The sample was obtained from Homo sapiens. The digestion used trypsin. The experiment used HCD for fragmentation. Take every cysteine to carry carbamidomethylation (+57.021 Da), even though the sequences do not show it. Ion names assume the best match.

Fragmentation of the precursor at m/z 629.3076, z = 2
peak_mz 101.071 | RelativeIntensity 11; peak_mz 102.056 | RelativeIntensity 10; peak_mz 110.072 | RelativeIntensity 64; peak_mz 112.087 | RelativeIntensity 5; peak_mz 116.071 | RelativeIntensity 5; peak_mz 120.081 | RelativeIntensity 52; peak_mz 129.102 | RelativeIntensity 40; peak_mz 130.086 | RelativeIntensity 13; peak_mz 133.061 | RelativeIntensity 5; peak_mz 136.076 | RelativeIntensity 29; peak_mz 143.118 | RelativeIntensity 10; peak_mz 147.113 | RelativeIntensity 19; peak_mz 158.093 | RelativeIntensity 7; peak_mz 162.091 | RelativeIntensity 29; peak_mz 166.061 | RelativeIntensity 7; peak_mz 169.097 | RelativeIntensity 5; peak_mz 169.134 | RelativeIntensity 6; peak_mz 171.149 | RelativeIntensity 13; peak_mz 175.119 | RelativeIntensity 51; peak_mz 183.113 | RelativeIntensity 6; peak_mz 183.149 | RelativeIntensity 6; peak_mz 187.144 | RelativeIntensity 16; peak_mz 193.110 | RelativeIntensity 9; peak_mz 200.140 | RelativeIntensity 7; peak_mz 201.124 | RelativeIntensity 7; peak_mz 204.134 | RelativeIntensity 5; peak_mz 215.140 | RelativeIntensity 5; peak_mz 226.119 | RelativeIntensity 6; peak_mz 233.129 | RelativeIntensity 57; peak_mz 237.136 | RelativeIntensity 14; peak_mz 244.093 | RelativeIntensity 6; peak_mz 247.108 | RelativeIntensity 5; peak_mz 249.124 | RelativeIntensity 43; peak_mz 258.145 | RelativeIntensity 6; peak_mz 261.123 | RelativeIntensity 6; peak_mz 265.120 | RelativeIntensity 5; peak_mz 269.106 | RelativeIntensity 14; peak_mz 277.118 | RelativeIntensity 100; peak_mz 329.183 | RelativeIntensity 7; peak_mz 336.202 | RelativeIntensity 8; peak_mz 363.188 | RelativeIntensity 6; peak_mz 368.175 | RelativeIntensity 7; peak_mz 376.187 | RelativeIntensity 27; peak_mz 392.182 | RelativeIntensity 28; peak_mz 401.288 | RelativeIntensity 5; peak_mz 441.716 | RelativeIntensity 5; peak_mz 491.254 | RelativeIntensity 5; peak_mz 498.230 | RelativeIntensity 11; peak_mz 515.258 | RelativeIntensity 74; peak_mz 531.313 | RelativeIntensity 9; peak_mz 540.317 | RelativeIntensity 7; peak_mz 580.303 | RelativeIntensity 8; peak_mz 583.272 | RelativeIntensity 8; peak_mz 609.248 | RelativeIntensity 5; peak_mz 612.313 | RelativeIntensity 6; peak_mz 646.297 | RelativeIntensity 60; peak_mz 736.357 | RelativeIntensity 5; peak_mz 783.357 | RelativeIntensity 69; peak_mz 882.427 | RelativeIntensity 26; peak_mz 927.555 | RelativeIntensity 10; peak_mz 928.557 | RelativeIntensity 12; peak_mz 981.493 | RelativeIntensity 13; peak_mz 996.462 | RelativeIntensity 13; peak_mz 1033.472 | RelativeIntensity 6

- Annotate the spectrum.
  175.119 (y1+ +R), 515.258 (y4+ +PQD), 646.297 (y5+ +M), 783.357 (y6+ +H), 392.182 (y6++), 882.427 (y7+ +V), 441.716 (y7++), 981.493 (y8+ +V), 491.254 (y8++), 277.118 (b2+ +FE), 376.187 (b3+ +V), 612.313 (b5+ +VH), 158.093 (y1-NH3+), 498.230 (y4-NH3+), 249.124 (a2+), 226.119 (int PQ), 237.136 (int VH), 244.093 (int QD), 269.106 (int HM), 336.202 (int VVH), 368.175 (int VHM), 101.071 (immonium Q), 102.056 (immonium E), 110.072 (immonium H), 112.087 (immonium R-NH3), 120.081 (immonium F)

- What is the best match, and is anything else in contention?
  FEVVHMPQDR
Estimated confidence: very strong
Lower-ranked matches: n/a

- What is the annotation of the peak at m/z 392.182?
  m/z 392.182, ion y6++, the last 6 residues (HMPQDR), charge 2+.